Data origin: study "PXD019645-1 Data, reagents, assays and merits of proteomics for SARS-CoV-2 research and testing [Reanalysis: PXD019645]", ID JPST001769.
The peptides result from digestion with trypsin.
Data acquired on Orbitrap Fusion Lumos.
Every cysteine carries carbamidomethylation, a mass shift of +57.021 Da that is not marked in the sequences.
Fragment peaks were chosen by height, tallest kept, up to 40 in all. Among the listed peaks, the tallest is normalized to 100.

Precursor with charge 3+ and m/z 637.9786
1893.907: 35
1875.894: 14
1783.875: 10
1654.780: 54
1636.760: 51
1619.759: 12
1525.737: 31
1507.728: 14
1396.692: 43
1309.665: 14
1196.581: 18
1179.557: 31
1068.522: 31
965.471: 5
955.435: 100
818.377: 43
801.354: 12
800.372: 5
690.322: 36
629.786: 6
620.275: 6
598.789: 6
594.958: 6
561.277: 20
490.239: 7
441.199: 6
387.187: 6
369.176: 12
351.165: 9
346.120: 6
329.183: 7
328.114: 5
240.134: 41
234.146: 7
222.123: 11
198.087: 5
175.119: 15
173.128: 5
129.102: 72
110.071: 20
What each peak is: 110.071 H immonium | 175.119 y1 | 240.134 b2-18 | 329.183 int(SIQ) | 369.176 b3-18 | 387.187 b3 | 490.239 y3 | 561.277 y4 | 598.789 y9(2+) | 690.322 y5 | 800.372 y6-18 | 801.354 y6-17 | 818.377 y6 | 955.435 y7 | 1068.522 y8 | 1179.557 y9-17 | 1196.581 y9 | 1309.665 y10 | 1396.692 y11 | 1507.728 y12-18 | 1525.737 y12 | 1636.760 y13-18 | 1654.780 y13
Likeliest peptide: EKEESIQLHQEAWER
Probability correct: 0.60
Alternative assignments: EKEESLQLHQEAWER (confidence 0.40)
Mass alone cannot separate the I and L versions.